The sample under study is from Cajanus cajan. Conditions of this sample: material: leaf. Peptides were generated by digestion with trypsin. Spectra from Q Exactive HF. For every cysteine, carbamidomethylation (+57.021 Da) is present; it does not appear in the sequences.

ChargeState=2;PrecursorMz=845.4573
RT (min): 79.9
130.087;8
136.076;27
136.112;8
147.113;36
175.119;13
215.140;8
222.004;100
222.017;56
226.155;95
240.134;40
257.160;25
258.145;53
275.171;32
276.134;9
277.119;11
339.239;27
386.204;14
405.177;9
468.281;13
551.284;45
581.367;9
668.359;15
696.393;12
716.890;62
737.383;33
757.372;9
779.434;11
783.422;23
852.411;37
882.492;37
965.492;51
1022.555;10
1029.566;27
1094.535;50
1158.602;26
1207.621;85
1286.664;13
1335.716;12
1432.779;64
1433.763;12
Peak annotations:
- 147.11: y1
- 275.17: y2
- 551.28: y4
- 737.38: y6
- 852.41: y7
- 965.49: y8
- 1094.54: y9
- 1207.62: y10
- 1335.72: y11
- 668.36: y11++
- 1432.78: y12
- 716.89: y12++
- 258.15: b3
- 130.09: y1-NH3
- 257.16: y2-H2O
- 386.20: y3-H2O
- 240.13: b3-H2O
- 1022.56: b10-H2O
- 226.16: PK internal
- 277.12: FE internal
- 339.24: PKL internal
- 405.18: FEQ internal
- 468.28: PKLE internal
- 581.37: PKLEL internal
- 696.39: PKLELD internal
Likeliest peptide: ASVPKLELDSVFEQK, probability 99%
Modified residues: none; Calculated mass: 1688.8985 Da; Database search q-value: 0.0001; From protein: Protein PPLZ12 (KK1_028399, A0A151S565); Position in protein: 107-121; Organism: Cajanus cajan; Precursor neutral mass: 1688.900 Da; Order not fixed by the main ion series: A1-V3, S10-V11, F12-E13